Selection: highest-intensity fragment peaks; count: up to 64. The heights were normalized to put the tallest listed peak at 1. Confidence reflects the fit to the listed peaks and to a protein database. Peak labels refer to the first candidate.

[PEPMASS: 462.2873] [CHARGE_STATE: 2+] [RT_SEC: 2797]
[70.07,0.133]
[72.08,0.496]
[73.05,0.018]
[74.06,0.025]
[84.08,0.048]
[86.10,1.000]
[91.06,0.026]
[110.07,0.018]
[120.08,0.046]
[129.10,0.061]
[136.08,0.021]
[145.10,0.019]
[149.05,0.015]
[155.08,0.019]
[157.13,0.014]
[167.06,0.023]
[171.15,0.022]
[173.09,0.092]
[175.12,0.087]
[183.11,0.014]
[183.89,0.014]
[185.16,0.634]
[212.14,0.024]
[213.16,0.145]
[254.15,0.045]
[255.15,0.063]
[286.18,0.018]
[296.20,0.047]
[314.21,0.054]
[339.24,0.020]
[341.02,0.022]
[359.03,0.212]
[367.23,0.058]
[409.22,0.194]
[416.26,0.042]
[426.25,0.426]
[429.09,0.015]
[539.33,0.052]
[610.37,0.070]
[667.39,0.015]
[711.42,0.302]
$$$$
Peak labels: y1 +R at 175.12 | y4 +PGP at 426.25 | y5 +I at 539.33 | y6 +A at 610.37 | y7 +T at 711.42 | b2 +LV at 213.16 | b3 +T at 314.21 | y2-NH3 at 255.15 | y4-NH3 at 409.22 | b3-H2O at 296.20 | b4-H2O at 367.23 | a2 at 185.16 | internal TA-CO at 145.10 | internal PG at 155.08 | internal TA at 173.09 | internal TAI at 286.18 | Imm-P at 70.07 | Imm-V at 72.08 | Imm-T at 74.06 | Imm-L/I at 86.10
Call: LVTAIPGPR
How sure: very high, 99%
Formula: C42H74N12O11
Calculated mass: 922.5600 Da
Bond coverage: 5 of 8
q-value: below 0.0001
Precursor neutral mass: 922.560 Da
Order not shown by the fragments: L1-V2, P6-P8

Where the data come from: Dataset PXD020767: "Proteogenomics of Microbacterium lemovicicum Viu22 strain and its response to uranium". This sample is of Microbacterium sp. LEw-1055 origin. Sample details: strain: Viu22. Proteins were proteolysed with trypsin. What were the spectra measured on? Q Exactive HF.